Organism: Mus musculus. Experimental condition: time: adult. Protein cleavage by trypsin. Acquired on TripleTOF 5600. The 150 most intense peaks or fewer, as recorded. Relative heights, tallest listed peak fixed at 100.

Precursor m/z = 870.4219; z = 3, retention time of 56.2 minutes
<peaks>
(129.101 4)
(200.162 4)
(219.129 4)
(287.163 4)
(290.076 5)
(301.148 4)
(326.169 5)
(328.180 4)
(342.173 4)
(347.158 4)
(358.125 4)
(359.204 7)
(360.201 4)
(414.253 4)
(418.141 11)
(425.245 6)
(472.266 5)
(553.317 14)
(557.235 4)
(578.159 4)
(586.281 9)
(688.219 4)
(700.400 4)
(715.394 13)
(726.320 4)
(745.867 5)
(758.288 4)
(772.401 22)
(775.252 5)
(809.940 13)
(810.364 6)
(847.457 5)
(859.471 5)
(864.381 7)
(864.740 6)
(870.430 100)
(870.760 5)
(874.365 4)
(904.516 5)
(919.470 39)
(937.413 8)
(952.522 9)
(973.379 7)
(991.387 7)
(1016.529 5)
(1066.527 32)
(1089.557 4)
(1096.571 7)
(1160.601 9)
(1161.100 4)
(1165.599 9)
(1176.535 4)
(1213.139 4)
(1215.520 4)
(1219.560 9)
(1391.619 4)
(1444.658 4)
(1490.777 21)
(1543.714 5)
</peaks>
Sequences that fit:
* C(cam)EQC(cam)QSVVKPDIVFFGENLPSR | high
Molecular formula: C113H177N31O36S2
Calculated monoisotopic mass: 2608.2414 Da
Error: +0.9 ppm
Organism: Mus musculus
Precursor neutral mass: 2608.244 Da
Peak labels: 290.08 b(2), 342.17 y(3)-NH3, 359.20 y(3), 418.14 b(3), 578.16 b(4), 688.22 b(5)-H2O, 772.40 y(7), 775.25 b(6)-H2O, 809.94 y(14) 2+, 859.47 y(15) 2+, 864.74 precursor-NH3 3+, 919.47 y(8), 952.52 y(17) 2+, 973.38 b(8)-H2O, 991.39 b(8), 1016.53 y(18) 2+, 1066.53 y(9), 1096.57 y(19) 2+, 1160.60 y(20) 2+, 1161.10 y(20) 2+ isotope, 1165.60 y(10), 1444.66 b(12), 1490.78 y(13), 1543.71 b(13)